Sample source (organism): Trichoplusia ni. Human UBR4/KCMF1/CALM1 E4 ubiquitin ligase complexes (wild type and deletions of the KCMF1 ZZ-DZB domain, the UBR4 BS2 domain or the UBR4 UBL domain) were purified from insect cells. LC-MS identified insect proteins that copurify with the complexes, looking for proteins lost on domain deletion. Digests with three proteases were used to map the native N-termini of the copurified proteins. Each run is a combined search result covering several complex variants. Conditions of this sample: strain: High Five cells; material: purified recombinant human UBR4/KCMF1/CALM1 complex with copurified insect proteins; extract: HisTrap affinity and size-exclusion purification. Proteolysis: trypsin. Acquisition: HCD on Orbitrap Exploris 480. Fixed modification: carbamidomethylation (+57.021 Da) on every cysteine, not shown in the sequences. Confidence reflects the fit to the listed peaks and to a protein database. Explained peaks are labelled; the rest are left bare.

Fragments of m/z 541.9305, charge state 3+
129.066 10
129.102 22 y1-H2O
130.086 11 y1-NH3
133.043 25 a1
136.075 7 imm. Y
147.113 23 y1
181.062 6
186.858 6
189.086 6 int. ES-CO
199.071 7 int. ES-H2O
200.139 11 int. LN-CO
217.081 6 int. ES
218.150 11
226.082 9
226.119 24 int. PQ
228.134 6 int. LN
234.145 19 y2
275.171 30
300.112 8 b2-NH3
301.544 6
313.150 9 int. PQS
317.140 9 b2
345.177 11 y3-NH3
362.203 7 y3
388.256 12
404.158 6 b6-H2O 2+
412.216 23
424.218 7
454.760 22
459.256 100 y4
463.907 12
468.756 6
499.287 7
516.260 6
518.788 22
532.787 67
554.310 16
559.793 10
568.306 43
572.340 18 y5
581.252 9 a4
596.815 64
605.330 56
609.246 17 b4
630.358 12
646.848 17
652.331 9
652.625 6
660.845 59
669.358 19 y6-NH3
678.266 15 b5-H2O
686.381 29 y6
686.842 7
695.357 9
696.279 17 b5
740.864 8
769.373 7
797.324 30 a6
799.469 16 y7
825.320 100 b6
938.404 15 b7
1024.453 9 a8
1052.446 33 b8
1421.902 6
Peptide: CRYESELNLPQSK
Est. probability: 99%
Modifications: only the fixed ones
Theoretical neutral mass: 1622.7723 Da
Error: -1.6 ppm
Cleavages seen: 10 of 12
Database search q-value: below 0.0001
Species: Trichoplusia ni
Measured neutral mass: 1622.770 Da